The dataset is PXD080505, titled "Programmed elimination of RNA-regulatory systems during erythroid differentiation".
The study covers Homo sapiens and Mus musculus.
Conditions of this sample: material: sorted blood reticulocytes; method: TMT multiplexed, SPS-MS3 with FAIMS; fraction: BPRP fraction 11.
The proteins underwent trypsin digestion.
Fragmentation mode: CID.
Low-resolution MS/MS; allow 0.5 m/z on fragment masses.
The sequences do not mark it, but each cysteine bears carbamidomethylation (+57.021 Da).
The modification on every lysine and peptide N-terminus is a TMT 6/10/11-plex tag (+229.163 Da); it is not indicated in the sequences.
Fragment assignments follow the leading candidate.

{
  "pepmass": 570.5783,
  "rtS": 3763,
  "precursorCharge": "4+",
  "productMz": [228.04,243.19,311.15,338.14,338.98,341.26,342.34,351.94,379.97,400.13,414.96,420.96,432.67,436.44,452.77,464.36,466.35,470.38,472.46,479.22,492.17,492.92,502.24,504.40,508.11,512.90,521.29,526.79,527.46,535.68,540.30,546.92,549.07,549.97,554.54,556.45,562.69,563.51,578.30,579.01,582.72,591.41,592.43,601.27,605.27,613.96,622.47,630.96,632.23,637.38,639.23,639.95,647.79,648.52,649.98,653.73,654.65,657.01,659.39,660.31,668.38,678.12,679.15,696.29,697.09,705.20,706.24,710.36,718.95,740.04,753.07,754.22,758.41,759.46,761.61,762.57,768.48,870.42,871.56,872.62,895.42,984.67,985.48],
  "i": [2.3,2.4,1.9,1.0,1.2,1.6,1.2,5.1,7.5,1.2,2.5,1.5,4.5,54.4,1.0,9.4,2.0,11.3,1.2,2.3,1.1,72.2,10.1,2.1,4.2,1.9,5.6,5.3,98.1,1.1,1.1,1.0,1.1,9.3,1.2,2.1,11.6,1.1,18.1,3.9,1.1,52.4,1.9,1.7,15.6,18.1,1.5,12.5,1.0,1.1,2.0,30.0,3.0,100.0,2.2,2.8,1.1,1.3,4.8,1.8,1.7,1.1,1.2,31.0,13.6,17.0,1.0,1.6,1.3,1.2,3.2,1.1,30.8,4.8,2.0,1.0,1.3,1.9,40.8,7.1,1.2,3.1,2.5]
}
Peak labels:
m/z 414.96: y5++
m/z 527.46: y7++
m/z 562.69: y8++
m/z 591.41: y9++
m/z 648.52: y10++
m/z 705.20: y11++
m/z 761.61: y12++
m/z 659.39: b5+
m/z 758.41: b6+
m/z 871.56: b7+
m/z 436.44: b7++
m/z 984.67: b8+
m/z 492.92: b8++
m/z 549.97: b9++
m/z 578.30: b10++
m/z 613.96: b11++
m/z 470.38: y11+++ or b3-NH3+
m/z 605.27: b11-H2O++ or b11-NH3++
m/z 759.46: b6+ isotope
m/z 872.62: b7+ isotope
m/z 985.48: b8+ isotope
Candidate: GLSGDVLINGAPQPAHFK
How sure: 0.99
Elemental formula: C98[13C]8H169N25[15N]2O28 | Theoretical neutral mass: 2278.2839 Da | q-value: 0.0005 | Taxon: Mus musculus